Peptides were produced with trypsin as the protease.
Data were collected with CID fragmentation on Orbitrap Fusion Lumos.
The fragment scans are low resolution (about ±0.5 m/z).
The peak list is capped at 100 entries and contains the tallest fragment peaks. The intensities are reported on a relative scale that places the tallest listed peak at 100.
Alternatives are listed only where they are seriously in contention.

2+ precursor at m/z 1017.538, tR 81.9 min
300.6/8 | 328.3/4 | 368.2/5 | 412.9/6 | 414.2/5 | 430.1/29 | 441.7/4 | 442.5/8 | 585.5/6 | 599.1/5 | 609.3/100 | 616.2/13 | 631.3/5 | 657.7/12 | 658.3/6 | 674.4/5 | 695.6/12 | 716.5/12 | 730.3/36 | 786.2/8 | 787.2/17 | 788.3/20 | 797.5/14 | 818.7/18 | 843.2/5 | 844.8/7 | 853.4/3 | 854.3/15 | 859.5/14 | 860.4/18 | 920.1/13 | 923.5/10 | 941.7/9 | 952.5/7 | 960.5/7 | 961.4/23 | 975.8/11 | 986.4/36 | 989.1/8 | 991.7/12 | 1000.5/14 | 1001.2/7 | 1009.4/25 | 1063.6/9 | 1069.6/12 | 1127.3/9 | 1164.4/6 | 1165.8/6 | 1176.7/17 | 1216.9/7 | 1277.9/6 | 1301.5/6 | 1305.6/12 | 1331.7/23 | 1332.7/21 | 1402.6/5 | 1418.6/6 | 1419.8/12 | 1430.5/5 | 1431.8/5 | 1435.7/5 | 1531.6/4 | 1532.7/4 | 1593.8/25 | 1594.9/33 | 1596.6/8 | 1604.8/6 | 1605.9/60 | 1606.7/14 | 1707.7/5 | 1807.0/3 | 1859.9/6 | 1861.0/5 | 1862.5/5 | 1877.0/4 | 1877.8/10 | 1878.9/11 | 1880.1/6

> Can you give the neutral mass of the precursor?
2033.061 Da, from (m/z − 1.00728) × 2.

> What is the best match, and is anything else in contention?
(+42.01)-ATLIYVDK(+229.16)ENGEPGTR (high)

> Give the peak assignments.
430.1: y4, 616.2: y6, 730.3: y7, 859.5: y8, 609.3: y9^2, 1331.7: y10, 1430.5: y11, 1593.8: y12, 797.5: y12^2, 854.3: y13^2, 961.4: y15^2, 328.3: b3, 818.7: b7, 1418.6: b10, 1604.8: b12, 1859.9: b15, 1009.4: precursor-NH3^2, 1332.7: y10 M+1, 1861.0: b15 M+1

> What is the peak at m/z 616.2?
The ion at m/z 616.2 is y6, corresponding to the last 6 residues (GEPGTR), charge 1+.